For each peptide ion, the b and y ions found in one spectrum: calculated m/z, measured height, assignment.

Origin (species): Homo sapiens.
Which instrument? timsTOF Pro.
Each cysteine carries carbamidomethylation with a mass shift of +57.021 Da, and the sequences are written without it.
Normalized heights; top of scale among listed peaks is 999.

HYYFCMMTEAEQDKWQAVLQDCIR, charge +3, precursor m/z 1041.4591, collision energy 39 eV
    m_z 448.234 | rel_int 779 | ann y3+
    m_z 464.193 | rel_int 999 | ann b3+
    m_z 567.714 | rel_int 808 | ann b8++
    m_z 611.261 | rel_int 507 | ann b4+
    m_z 691.319 | rel_int 521 | ann y5+
    m_z 771.292 | rel_int 419 | ann b5+
    m_z 804.403 | rel_int 566 | ann y6+
    m_z 903.472 | rel_int 485 | ann y7+
    m_z 974.509 | rel_int 668 | ann y8+
    m_z 1033.373 | rel_int 536 | ann b7+
    m_z 1045.502 | rel_int 287 | ann y17++
    m_z 1102.567 | rel_int 191 | ann y9+
    m_z 1110.453 | rel_int 896 | ann b17++

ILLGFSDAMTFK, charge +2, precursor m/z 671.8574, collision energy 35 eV
    m_z 227.175 | rel_int 984 | ann b2+
    m_z 395.229 | rel_int 253 | ann y3+
    m_z 397.281 | rel_int 522 | ann b4+
    m_z 526.269 | rel_int 412 | ann y4+
    m_z 597.307 | rel_int 373 | ann y5+
    m_z 712.333 | rel_int 422 | ann y6+
    m_z 799.365 | rel_int 422 | ann y7+
    m_z 946.434 | rel_int 378 | ann y8+
    m_z 1003.455 | rel_int 999 | ann y9+
    m_z 1116.539 | rel_int 527 | ann y10+

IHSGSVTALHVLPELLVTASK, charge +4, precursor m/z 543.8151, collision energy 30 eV
    m_z 234.145 | rel_int 626 | ann y2+
    m_z 406.230 | rel_int 588 | ann y4+
    m_z 502.270 | rel_int 809 | ann b10++
    m_z 505.298 | rel_int 424 | ann y5+
    m_z 551.804 | rel_int 582 | ann b11++
    m_z 585.361 | rel_int 285 | ann y11++
    m_z 608.346 | rel_int 651 | ann b12++
    m_z 618.382 | rel_int 557 | ann y6+
    m_z 721.394 | rel_int 487 | ann b14++
    m_z 731.466 | rel_int 405 | ann y7+
    m_z 753.389 | rel_int 999 | ann b8+
    m_z 866.473 | rel_int 348 | ann b9+
    m_z 1003.532 | rel_int 379 | ann b10+
    m_z 1102.600 | rel_int 569 | ann b11+

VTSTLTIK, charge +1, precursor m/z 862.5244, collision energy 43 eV
    m_z 361.245 | rel_int 914 | ann y3+
    m_z 389.203 | rel_int 782 | ann b4+
    m_z 474.329 | rel_int 923 | ann y4+
    m_z 502.287 | rel_int 584 | ann b5+
    m_z 575.376 | rel_int 782 | ann y5+
    m_z 603.335 | rel_int 528 | ann b6+
    m_z 662.408 | rel_int 811 | ann y6+
    m_z 716.419 | rel_int 999 | ann b7+

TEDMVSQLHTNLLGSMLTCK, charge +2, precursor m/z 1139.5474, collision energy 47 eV
    m_z 346.124 | rel_int 999 | ann b3+
    m_z 904.408 | rel_int 610 | ann b8+
    m_z 909.453 | rel_int 460 | ann y8+
    m_z 1022.537 | rel_int 402 | ann y9+
    m_z 1142.515 | rel_int 493 | ann b10+
    m_z 1237.628 | rel_int 688 | ann y11+

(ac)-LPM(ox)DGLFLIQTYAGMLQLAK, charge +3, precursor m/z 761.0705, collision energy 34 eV
    m_z 459.293 | rel_int 741 | ann y4+
    m_z 572.377 | rel_int 999 | ann y5+
    m_z 612.326 | rel_int 443 | ann y11++
    m_z 703.417 | rel_int 404 | ann y6+
    m_z 760.439 | rel_int 609 | ann y7+
    m_z 831.476 | rel_int 642 | ann y8+
    m_z 994.539 | rel_int 893 | ann y9+
    m_z 1095.587 | rel_int 800 | ann y10+
    m_z 1223.645 | rel_int 721 | ann y11+

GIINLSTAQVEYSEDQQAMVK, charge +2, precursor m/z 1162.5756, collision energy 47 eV
    m_z 511.324 | rel_int 514 | ann b5+
    m_z 598.356 | rel_int 342 | ann b6+
    m_z 699.404 | rel_int 354 | ann b7+
    m_z 704.376 | rel_int 400 | ann y6+
    m_z 819.403 | rel_int 999 | ann y7+
    m_z 1035.478 | rel_int 485 | ann y9+
    m_z 1198.541 | rel_int 245 | ann y10+

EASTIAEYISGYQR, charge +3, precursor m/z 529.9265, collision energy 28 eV
    m_z 201.087 | rel_int 726 | ann b2+
    m_z 288.119 | rel_int 393 | ann b3+
    m_z 466.241 | rel_int 418 | ann y3+
    m_z 502.251 | rel_int 293 | ann b5+
    m_z 523.262 | rel_int 432 | ann y4+
    m_z 573.288 | rel_int 343 | ann b6+
    m_z 610.294 | rel_int 999 | ann y5+
    m_z 702.330 | rel_int 174 | ann b7+
    m_z 723.378 | rel_int 422 | ann y6+
    m_z 865.394 | rel_int 447 | ann b8+
    m_z 886.442 | rel_int 303 | ann y7+
    m_z 1015.484 | rel_int 328 | ann y8+
    m_z 1086.521 | rel_int 393 | ann y9+

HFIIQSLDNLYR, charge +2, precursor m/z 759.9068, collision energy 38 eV
    m_z 285.135 | rel_int 604 | ann b2+
    m_z 338.182 | rel_int 286 | ann y2+
    m_z 398.219 | rel_int 496 | ann b3+
    m_z 451.266 | rel_int 604 | ann y3+
    m_z 511.303 | rel_int 426 | ann b4+
    m_z 565.309 | rel_int 541 | ann y4+
    m_z 680.336 | rel_int 465 | ann y5+
    m_z 793.420 | rel_int 630 | ann y6+
    m_z 839.477 | rel_int 57 | ann b7+
    m_z 880.452 | rel_int 261 | ann y7+
    m_z 954.504 | rel_int 452 | ann b8+
    m_z 1008.511 | rel_int 999 | ann y8+
    m_z 1068.547 | rel_int 465 | ann b9+
    m_z 1121.595 | rel_int 318 | ann y9+
    m_z 1181.631 | rel_int 350 | ann b10+
    m_z 1234.679 | rel_int 547 | ann y10+
    m_z 1381.747 | rel_int 318 | ann y11+